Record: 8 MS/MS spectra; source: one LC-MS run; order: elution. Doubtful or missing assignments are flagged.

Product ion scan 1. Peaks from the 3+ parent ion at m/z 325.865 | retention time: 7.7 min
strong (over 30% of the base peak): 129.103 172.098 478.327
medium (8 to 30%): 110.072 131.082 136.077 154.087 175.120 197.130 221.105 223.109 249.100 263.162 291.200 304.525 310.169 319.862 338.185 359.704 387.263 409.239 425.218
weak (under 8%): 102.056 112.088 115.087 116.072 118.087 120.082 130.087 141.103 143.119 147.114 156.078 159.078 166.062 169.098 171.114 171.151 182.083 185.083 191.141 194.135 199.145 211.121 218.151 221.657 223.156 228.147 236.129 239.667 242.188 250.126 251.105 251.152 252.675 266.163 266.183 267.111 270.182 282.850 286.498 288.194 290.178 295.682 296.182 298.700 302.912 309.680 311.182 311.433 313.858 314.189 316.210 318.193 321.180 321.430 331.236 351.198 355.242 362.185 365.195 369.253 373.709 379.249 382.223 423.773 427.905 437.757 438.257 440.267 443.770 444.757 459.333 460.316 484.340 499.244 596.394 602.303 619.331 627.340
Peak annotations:
| m/z | ion |
|---|---|
| 102.056 | a1 |
| 110.072 | H immonium |
| 218.151 | y2 |
| 221.657 | y4-NH3++ |
| 249.100 | b2-H2O |
| 250.126 | b4-H2O++ |
| 267.111 | b2 |
| 282.850 | y7+++ |
| 298.700 | y5++ |
| 319.862 | precursor-H2O+++ |
| 331.236 | y3 |
| 355.242 | y6++ |
| 362.185 | b3-H2O |
| 423.773 | y7++ |
| 443.770 | b7++ |
| 459.333 | y4 |
| 499.244 | b4-H2O |
| 596.394 | y5 |
| 627.340 | b5-H2O |
Peptide: EHIHKLKA
Assignment confidence: high, 90%
Intensity explained: 15%; Species: Homo sapiens; Order taken from the database: none

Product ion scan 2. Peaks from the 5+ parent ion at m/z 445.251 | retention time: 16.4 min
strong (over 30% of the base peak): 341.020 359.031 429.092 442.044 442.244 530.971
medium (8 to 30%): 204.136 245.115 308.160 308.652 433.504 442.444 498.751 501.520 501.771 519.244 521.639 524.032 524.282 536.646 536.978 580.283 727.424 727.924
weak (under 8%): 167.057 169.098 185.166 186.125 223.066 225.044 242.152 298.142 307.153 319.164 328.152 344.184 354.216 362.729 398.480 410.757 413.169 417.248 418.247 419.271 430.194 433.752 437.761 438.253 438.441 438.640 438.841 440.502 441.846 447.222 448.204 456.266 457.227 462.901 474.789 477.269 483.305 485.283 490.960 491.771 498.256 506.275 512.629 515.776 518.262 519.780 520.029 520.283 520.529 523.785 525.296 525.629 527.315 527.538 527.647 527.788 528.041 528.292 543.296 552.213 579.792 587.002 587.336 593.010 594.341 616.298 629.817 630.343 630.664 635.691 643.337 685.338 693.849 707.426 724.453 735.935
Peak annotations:
| m/z | ion |
|---|---|
| 186.125 | y2-H2O |
| 204.136 | y2 |
| 242.152 | b2 |
| 308.160 | y6++ |
| 354.216 | b6-NH3++ |
| 362.729 | b6++ |
| 410.757 | b7-NH3++ |
| 419.271 | b7++ |
| 430.194 | y4-NH3 |
| 441.846 | precursor-NH3^5 |
| 447.222 | y4 |
| 474.789 | b8-NH3++ |
| 483.305 | b8++ |
| 490.960 | b12+++ |
| 498.256 | y9++ |
| 518.262 | y5 |
| 536.646 | b13+++ |
| 536.978 | b13+++ isotope |
| 579.792 | y10++ |
| 635.691 | b16+++ |
| 707.426 | b6-NH3 |
| 724.453 | b6 |
| 727.424 | b12-NH3++ |
| 727.924 | b12-NH3++ isotope |
| 735.935 | b12++ |
Peptide: IQRTPKIQVYSRHPAENGK
Assignment confidence: very high, 99%
Intensity explained: 19%; Species: Homo sapiens; Order taken from the database: I1-Q2, R3-K6, S11-R12, G18-K19

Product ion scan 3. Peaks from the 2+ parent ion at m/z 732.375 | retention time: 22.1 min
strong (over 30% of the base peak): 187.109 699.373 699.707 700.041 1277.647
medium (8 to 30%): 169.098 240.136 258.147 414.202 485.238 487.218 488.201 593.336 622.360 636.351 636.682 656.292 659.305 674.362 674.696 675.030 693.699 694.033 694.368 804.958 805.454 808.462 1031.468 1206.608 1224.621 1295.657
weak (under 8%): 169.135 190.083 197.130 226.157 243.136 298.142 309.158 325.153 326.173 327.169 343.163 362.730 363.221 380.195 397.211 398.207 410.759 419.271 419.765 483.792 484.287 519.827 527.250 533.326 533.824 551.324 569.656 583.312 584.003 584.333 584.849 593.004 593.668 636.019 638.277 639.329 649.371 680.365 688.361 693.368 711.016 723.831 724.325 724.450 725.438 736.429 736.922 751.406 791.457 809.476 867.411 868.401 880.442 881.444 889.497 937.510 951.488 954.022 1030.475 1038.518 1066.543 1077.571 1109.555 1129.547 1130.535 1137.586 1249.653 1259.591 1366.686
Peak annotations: nothing assigned
Peptide: unidentified

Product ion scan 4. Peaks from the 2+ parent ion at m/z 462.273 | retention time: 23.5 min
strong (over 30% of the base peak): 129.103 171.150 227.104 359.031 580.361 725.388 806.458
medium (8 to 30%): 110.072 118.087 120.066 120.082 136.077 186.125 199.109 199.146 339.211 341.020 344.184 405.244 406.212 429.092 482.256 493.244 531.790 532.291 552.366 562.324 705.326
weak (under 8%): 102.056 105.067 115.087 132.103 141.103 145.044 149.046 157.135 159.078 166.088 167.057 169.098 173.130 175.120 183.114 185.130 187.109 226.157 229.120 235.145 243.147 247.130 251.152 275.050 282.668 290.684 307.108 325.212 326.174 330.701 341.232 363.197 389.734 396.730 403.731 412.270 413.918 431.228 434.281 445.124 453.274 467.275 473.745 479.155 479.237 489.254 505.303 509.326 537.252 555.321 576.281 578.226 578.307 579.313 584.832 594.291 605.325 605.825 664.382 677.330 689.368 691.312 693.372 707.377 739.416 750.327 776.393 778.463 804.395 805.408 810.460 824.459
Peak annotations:
| m/z | ion |
|---|---|
| 102.056 | E immonium |
| 118.087 | y1 |
| 157.135 | a2 |
| 185.130 | b2 |
| 229.120 | y2-H2O |
| 247.130 | y2 |
| 290.684 | b6++ |
| 326.174 | y3-H2O |
| 330.701 | b7-NH3++ |
| 339.211 | b7++ |
| 341.232 | b3 |
| 344.184 | y3 |
| 403.731 | b8++ |
| 412.270 | b4 |
| 509.326 | b5 |
| 552.366 | a6 |
| 580.361 | b6 |
| 739.416 | y7 |
| 778.463 | a8 |
| 806.458 | b8 |
| 810.460 | y8 |
Peptide: LARAPAPEV
Assignment confidence: very high, 98%
Intensity explained: 28%; Species: Homo sapiens; Order taken from the database: none

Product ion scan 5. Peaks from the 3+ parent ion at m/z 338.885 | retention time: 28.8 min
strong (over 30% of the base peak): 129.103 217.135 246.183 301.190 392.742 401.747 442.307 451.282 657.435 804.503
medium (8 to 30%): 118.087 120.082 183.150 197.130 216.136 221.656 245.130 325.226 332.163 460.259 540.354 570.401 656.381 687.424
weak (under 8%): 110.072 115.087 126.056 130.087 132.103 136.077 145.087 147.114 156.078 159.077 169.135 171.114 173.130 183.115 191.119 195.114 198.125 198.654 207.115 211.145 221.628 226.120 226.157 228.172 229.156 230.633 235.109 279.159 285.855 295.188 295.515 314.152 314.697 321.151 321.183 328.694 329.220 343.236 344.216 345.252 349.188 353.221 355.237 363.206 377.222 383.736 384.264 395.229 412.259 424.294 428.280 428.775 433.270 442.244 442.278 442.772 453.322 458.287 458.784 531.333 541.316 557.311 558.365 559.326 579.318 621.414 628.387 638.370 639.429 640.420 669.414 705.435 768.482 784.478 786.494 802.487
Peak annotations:
| m/z | ion |
|---|---|
| 118.087 | y1 |
| 120.082 | F immonium |
| 173.130 | y3++ |
| 183.150 | a2 |
| 211.145 | b2 |
| 221.656 | y4++ |
| 228.172 | y2-H2O |
| 229.156 | y2-NH3 |
| 246.183 | y2 |
| 301.190 | y8+++ |
| 314.152 | int PFS-H2O |
| 325.226 | int KPV |
| 329.220 | y6++ |
| 332.163 | int PFS |
| 345.252 | y3 |
| 363.206 | int FSK |
| 412.259 | int SKPV |
| 424.294 | y4-H2O |
| 442.278 | y8-H2O++ |
| 442.307 | y4 |
| 442.772 | y8-NH3++ |
| 451.282 | y8++ |
| 453.322 | int KPVK |
| 460.259 | int PFSK |
| 557.311 | int PFSKP |
| 570.401 | y5 |
| 639.429 | y6-H2O |
| 656.381 | int PFSKPV |
| 657.435 | y6 |
| 786.494 | y7-H2O |
| 804.503 | y7 |
Peptide: IPFSKPVKV
Assignment confidence: very high, 99%
Intensity explained: 52%; Species: Homo sapiens; Order taken from the database: none

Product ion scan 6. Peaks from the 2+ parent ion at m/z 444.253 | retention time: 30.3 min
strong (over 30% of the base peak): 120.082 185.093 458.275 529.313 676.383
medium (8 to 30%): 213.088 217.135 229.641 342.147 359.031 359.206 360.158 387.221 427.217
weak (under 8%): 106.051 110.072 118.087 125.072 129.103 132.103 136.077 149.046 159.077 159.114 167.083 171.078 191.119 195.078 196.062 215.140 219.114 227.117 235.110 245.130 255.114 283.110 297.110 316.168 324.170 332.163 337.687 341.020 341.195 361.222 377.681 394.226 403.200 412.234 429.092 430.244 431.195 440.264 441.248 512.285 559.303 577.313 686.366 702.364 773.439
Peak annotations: nothing assigned
Peptide: unidentified

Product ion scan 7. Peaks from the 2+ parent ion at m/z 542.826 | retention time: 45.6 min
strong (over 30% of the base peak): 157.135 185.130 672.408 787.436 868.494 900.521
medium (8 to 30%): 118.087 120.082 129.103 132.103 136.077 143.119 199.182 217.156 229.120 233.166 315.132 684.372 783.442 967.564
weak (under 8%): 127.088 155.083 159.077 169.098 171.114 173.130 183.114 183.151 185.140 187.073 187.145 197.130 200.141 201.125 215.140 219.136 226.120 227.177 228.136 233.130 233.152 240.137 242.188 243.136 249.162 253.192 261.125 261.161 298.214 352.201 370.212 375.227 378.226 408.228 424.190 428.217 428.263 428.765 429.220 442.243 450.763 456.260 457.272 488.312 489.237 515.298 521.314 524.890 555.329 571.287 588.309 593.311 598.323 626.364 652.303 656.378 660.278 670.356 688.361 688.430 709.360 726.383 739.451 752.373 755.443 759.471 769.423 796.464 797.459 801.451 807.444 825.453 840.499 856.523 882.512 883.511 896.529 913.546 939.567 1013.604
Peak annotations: nothing assigned
Peptide: none found

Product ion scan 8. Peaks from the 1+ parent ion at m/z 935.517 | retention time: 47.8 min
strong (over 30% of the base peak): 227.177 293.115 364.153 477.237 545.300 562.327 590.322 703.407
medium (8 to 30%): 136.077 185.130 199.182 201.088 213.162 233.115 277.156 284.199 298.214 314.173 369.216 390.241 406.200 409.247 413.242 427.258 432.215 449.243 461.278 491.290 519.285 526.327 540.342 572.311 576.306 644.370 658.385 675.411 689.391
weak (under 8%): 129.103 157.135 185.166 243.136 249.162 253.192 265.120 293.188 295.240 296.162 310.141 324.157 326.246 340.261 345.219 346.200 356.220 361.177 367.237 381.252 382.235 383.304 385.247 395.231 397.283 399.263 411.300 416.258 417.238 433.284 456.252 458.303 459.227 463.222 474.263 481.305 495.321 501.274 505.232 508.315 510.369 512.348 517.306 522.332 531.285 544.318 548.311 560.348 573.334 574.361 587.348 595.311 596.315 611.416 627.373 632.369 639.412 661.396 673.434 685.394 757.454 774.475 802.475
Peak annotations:
| m/z | ion |
|---|---|
| 136.077 | Y immonium |
| 199.182 | a2 |
| 227.177 | b2 |
| 233.115 | y2 |
| 284.199 | int ALV |
| 296.162 | int EAL-H2O |
| 314.173 | int EAL |
| 346.200 | y3 |
| 364.153 | int YEA |
| 390.241 | b3 |
| 406.200 | int LYE |
| 413.242 | int EALV |
| 417.238 | y4 |
| 477.237 | int LYEA |
| 491.290 | a4 |
| 501.274 | b4-H2O |
| 519.285 | b4 |
| 562.327 | a5 |
| 572.311 | b5-H2O |
| 590.322 | b5 |
| 675.411 | a6 |
| 685.394 | b6-H2O |
| 703.407 | b6 |
| 802.475 | b7 |
Peptide: LLYEALVD
Assignment confidence: high, 95%
Intensity explained: 52%; Species: Homo sapiens; Order taken from the database: none

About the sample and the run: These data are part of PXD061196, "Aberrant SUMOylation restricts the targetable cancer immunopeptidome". The analysed material came from Homo sapiens. The study asks how aberrant SUMOylation shapes the HLA class-I immunopeptidome of lymphoma and other cancer cells. A panel of lymphoma cell lines was profiled by HLA-I ligandomics, and selected lines were treated with the SUMOylation inhibitor subasumstat (TAK-981), IFN-gamma or both. This deposit holds a single HLA class-I ligand run from one untreated panel cell line. Cells lysed in 1% CHAPS; HLA-A/B/C complexes immunopurified with W6/32 antibody, peptides eluted with 1% TFA, C18 desalted; nano-LC-MS/MS data-dependent acquisition on Orbitrap, unspecific Byonic search with netMHCpan binding assignment. Recorded for this sample: strain: Karpas-1106P; material: cells (cell line); health: primary mediastinal large B-cell lymphoma; extract: HLA class-I bound peptides (W6/32 immunopurification). Protease treatment was omitted before the peptides were measured. Fragmentation: HCD; instrument: Q Exactive.